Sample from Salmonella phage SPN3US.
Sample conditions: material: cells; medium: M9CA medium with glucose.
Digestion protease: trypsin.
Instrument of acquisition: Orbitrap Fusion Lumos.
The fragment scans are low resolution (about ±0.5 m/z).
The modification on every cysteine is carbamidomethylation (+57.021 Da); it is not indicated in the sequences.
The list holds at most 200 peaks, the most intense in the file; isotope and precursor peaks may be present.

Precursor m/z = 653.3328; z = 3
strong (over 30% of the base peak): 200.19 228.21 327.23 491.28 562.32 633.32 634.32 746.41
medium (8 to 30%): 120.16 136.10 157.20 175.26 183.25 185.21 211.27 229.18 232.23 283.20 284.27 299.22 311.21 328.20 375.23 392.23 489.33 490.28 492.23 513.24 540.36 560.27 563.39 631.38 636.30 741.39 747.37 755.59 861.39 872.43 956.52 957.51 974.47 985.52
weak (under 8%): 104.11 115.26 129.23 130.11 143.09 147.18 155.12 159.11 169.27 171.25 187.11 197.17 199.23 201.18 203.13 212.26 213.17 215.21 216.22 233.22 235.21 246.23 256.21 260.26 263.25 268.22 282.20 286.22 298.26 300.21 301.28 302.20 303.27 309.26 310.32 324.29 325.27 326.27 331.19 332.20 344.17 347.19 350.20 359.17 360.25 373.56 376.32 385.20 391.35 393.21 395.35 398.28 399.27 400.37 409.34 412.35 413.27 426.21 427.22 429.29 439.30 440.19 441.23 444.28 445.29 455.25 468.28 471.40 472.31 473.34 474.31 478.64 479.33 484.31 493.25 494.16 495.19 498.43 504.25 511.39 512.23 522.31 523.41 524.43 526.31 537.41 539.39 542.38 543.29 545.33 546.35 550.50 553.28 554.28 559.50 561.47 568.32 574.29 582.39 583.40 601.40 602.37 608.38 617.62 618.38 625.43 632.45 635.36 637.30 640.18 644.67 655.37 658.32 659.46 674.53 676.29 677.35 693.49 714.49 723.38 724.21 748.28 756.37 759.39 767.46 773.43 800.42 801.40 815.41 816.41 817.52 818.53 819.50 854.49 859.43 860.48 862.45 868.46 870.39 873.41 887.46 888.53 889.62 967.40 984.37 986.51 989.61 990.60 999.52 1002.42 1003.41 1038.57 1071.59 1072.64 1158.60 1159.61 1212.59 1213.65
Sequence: NLVYYFSDPLIAAVCGR
Estimated confidence: 0.99
Not ruled out: n/a
Formula: C90H136N22O25S
Monoisotopic mass: 1956.9768 Da
Intensity explained: 45%
Backbone bonds with an ion: 12 of 16
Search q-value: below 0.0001
Precursor neutral mass: 1956.977 Da
Residues whose order the peaks leave open: N1-L2, Y4-F6, P9-L10
Assigned peaks: immonium F 120.16, immonium Y 136.10, y1-H2O 157.20, y1 175.26, a2 200.19, b2 228.21, y2 232.23, a3 299.22, b3 327.23, y3-NH3 375.23, y3-NH3 13C 376.32, y3 392.23, y3 13C 393.21, y4 491.28, y4 13C 492.23, y5 562.32, y5 13C 563.39, y6 633.32, y6 13C 634.32, b5-NH3 636.30, b5-NH3 13C 637.30, y7 746.41, y7 13C 747.37, b6 800.42, b7 887.46, y9 956.52, y9 13C 957.51, y10 1071.59, y10 13C 1072.64, y11 1158.60, y11 13C 1159.61, b10 1212.59